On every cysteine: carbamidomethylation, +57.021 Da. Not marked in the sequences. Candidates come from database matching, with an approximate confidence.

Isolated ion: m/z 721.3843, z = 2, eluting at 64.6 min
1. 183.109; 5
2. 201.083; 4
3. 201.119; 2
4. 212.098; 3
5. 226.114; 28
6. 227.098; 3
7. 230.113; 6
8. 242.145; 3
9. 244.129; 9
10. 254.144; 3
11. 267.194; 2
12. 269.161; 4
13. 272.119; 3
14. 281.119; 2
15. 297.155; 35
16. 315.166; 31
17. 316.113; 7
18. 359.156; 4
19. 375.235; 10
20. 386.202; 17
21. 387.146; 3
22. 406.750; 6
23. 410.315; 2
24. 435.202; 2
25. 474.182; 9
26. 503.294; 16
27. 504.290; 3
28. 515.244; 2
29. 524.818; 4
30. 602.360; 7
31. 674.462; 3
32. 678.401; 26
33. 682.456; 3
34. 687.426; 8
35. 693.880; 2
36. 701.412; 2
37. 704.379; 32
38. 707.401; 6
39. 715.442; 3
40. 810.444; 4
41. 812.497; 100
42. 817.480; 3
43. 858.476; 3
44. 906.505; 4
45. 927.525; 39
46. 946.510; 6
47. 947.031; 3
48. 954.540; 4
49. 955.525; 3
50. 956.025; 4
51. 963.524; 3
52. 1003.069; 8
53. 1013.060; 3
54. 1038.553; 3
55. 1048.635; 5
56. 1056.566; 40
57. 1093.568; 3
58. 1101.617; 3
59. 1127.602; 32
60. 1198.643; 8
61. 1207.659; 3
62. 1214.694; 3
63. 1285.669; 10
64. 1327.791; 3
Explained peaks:
internal-SAA: 230.11
b2: 244.13
b3-H2O: 297.16
b3: 315.17
internal-AED: 316.11
internal-SAAE: 359.16
y3: 375.24
b4: 386.20
y7++: 406.75
y4: 503.29
b5: 515.24
y5: 602.36
y6: 715.44
y7: 812.50
y8: 927.53
y9-H2O: 1038.55
y9: 1056.57
y10: 1127.60
y11: 1198.64
y12: 1285.67
Proposed peptide: [Carbamyl]-LSAAEDPLVQSLR
Confidence in the match: confident
Modified residues: carbamylation on the N-terminus | Monoisotopic mass: 1440.7573 Da | Precursor mass error: -2.2 ppm | Matched intensity: 62% | Protein: Lanosterol synthase (LSS, P48449) | Organism: Homo sapiens | Precursor neutral mass: 1440.754 Da | Residues the ladder does not order: S11-R13

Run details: The analysed material came from Homo sapiens. The sample: strain: BT-474; material: cultured breast cancer cells; extract: full proteome, hydrophilic strong anion exchange fractionation; fraction: 9. The enzyme used for digestion was trypsin. How were the ions fragmented? By HCD.